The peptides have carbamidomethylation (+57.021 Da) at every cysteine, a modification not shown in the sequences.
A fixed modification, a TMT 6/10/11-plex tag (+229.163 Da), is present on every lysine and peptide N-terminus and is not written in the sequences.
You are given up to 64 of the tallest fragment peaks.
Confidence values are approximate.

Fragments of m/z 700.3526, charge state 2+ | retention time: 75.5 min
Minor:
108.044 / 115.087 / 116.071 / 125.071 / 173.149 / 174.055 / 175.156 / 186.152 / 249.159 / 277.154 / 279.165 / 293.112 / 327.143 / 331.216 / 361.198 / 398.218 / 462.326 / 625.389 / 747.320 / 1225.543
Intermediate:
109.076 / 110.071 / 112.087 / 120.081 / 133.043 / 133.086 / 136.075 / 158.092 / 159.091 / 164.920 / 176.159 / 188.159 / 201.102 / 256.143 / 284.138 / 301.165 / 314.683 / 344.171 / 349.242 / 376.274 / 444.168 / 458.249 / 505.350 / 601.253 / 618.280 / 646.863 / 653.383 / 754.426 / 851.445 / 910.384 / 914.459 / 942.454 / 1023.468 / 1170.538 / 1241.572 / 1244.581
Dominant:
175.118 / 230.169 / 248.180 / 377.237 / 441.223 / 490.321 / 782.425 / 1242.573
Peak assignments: 112.087: imm(R-NH3), 120.081: imm(F), 133.043: imm(C(cam)), 136.075: imm(Y), 158.092: y1-NH3, 159.091: imm(W), 175.118: y1, 230.169: whole tag, 249.159: LY-CO internal, 256.143: PW-CO internal, 277.154: LY internal, 284.138: PW internal, 293.112: YE internal, 344.171: y2-NH3, 349.242: a1, 361.198: y2, 377.237: b1, 441.223: y3-NH3, 444.168: CPW internal, 458.249: y3, 462.326: a2, 490.321: b2, 601.253: y4-NH3, 618.280: y4, 625.389: a3, 653.383: b3, 747.320: y5, 754.426: a4, 782.425: b4, 910.384: y6, 914.459: a5, 942.454: b5, 1023.468: y7
Best match: FLYECPWR
P(correct): 0.99
Modifications: only the fixed ones | Calculated mass: 1398.6957 Da | Explained intensity: 70% | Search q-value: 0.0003 | Neutral mass: 1398.691 Da

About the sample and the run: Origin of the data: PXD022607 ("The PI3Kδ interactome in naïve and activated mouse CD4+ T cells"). Species: Mus musculus. Sample details: material: CD4+ T cell blasts; extract: streptavidin affinity purification; mixed: p110δ-AviTag vs control pull-down, unstimulated vs TCR-stimulated. The protease here was trypsin. Spectra were acquired by HCD fragmentation; the instrument was Q Exactive Plus.